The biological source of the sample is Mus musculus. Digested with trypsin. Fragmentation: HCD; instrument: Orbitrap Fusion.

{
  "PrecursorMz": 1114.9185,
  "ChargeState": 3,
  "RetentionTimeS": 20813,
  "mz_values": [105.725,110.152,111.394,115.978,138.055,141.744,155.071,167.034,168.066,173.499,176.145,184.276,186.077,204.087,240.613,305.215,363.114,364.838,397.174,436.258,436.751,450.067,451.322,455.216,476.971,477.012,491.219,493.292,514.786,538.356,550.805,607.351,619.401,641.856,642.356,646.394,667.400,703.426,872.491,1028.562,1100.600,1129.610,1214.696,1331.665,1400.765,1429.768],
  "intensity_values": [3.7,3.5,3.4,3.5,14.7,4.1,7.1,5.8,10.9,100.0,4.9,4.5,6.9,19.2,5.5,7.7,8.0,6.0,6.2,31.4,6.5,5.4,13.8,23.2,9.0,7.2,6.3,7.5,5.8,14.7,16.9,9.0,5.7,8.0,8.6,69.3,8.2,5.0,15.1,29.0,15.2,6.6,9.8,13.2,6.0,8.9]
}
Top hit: [+304.2071]-MPIPELDLSELEGLGLSDTPTYESK[+304.2071] (90%)
Mods: a TMTpro tag on the N-terminus and a TMTpro tag on K25
Elemental formula: C136[13C]14H242N28[15N]4O50S
Explained intensity: 45%
Bond coverage: 11 of 24
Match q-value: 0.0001
Protein match: Protein AF1q (Mllt11, P97783)
Location: 17-41
Protein's organism: Mus musculus
Neutral mass: 3341.734 Da
Order not fixed by the main ion series: P2-I3, P4-E5, L6-D7, L8-E10, L11-L16, S17-D18, P20-Y22
Marked peaks: {"intact tag": 305.215, "b1": 436.258, "y1": 451.322, "internal PELD": 455.216, "internal PTYE": 491.219, "y6^2": 514.786, "y2": 538.356, "b3": 646.394, "y3": 667.400, "b5": 872.491, "y6": 1028.562, "b7": 1100.600, "y7": 1129.610, "y9": 1331.665, "b10": 1429.768}